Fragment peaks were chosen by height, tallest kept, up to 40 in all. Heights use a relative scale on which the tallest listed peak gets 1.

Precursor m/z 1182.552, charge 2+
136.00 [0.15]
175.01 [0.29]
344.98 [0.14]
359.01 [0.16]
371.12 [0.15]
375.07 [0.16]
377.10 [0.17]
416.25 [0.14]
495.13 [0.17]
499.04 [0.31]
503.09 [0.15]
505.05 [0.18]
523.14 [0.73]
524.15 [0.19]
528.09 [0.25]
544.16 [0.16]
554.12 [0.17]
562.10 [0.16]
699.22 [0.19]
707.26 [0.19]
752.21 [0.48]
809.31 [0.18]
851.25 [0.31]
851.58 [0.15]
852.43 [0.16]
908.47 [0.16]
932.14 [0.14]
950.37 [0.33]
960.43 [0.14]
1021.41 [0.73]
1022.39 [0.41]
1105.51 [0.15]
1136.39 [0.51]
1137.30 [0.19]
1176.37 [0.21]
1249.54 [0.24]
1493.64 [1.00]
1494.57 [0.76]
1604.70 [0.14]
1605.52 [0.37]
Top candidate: YGSSQGYQPFIDAVVNDFNSR
Posterior probability: 99%
PTMs: none
Monoisotopic mass: 2363.0818 Da
Matched intensity: 65%
Backbone bonds with an ion: 9 of 20
Protein: Aminotransferase (Tery_3688, Q10YC5)
Position in protein: 76-96
Organism: Trichodesmium erythraeum
Precursor neutral mass: 2363.089 Da
Order not shown by the fragments: Y1-Q8, N16-S20
Fragment assignments: 1493.64 y13; 1494.57 y13 isotope; 523.14 y4 or b5; 1021.41 y9; 1136.39 y10; 752.21 y6; 1022.39 y9 isotope; 950.37 y8; 851.25 y7; 175.01 y1; 1249.54 y11; 1137.30 y10 isotope; 699.22 y12(2+); 505.05 b5-H2O; 495.13 a5; 377.10 b4-H2O; 562.10 b6-H2O; 359.01 y3-NH3; 1604.70 y14-NH3

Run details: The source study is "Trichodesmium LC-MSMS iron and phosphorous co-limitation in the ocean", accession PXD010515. The sample comes from Trichodesmium erythraeum IMS101. Experimental condition: strain: IMS101. Protein digestion was performed with trypsin. The mass spectrometer used for acquisition was Orbitrap Fusion. The fragment scans are low resolution (about ±0.5 m/z).